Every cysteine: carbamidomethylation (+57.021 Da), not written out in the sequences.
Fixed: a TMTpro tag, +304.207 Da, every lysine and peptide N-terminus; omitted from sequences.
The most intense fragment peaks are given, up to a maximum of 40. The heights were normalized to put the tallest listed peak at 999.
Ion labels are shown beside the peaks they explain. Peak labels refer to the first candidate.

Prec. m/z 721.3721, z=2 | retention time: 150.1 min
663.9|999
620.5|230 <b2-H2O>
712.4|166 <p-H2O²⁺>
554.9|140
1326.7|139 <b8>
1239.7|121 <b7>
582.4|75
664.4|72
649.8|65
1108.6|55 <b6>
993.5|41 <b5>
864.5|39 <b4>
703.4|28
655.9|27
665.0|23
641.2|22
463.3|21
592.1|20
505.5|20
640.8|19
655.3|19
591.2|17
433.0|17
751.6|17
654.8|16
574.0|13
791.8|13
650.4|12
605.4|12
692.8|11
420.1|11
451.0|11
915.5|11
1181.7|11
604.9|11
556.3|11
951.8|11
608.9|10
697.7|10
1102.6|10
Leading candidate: FWIIEDMSP
Probability correct: 99%
Monoisotopic mass: 1440.7284 Da; Intensity explained: 31%; Bond coverage: 5 of 8; Protein match: Zinc finger protein castor homolog 1 (Casz1, Q9CWL2); Protein positions: 1403-1411; Taxon: Mus musculus; Precursor neutral mass: 1440.730 Da; Specificity: one end was not made by the enzyme; Residues whose order the peaks leave open: F1-I4

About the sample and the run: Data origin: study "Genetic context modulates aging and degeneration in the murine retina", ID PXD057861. The sample was sourced from Mus musculus. Sample conditions: material: retina; mixed conditions: nine mouse strains at 4, 12 and 18 months, both sexes, plus pooled carrier channel. Peptides were produced with trypsin as the protease. Mass spectrometer Orbitrap Eclipse, fragmentation CID. The fragment scans are low resolution (about ±0.5 m/z).